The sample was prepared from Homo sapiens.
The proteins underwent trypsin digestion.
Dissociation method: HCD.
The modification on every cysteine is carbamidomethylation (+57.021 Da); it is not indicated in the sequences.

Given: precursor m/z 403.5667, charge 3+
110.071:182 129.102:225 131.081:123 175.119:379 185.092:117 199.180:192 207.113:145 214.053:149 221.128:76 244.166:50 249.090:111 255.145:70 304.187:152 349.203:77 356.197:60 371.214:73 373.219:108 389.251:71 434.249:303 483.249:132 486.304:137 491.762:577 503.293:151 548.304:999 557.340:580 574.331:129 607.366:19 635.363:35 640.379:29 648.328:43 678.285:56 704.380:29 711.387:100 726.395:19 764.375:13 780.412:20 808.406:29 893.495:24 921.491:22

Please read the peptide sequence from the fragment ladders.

Since the precursor at m/z 403.5667 has charge 3+, its neutral mass is 1207.678 Da.

With water plus a proton (19.018) as the starting point, the y ladder from the C-terminus reads:
y1 175.119: +156.101 = R
y3 389.251: +214.132 = a mass that would fit L/I + T
y4 503.293: +114.042 = N
y5 574.331: +71.038 = A
y6 711.387: +137.056 = H
Intact peptide (MH+) less the final y ion: 497.30 = a gap that this step does not resolve

b series, reading in from the N-terminus, initial value a proton (1.007):
b? 635.363: +634.356 = a gap that this step does not resolve
b? 921.491: +286.128 = a gap that this step does not resolve
Remainder from the last b ion to MH+ minus water: 269.18 = a mass that would fit L/I + R

Across the two ladders, b 921.491 to the complement of y 389.251: 101.05 = T
Across the two ladders, b 921.491 to the complement of y 175.119: 113.08 = L/I

Result: [gap 497.30]HANTLR, incomplete where a mass is shown. L is written for L/I.

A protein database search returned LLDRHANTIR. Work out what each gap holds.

Gap 497.30 -> LLDR (497.296)
Total: 1207.679 Da calculated, 1207.678 Da from the precursor.

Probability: 99%
Fragment annotation: y1 175.119; y3 389.251; y4 503.293; y5 574.331; y6 711.387; y6^2+ 356.197; y7^2+ 434.249; y8^2+ 491.762; y9^2+ 548.304; b5 635.363; b8 921.491; y8-NH3^2+ 483.249; a2 199.180; a5 607.366; a8 893.495; Imm-H 110.071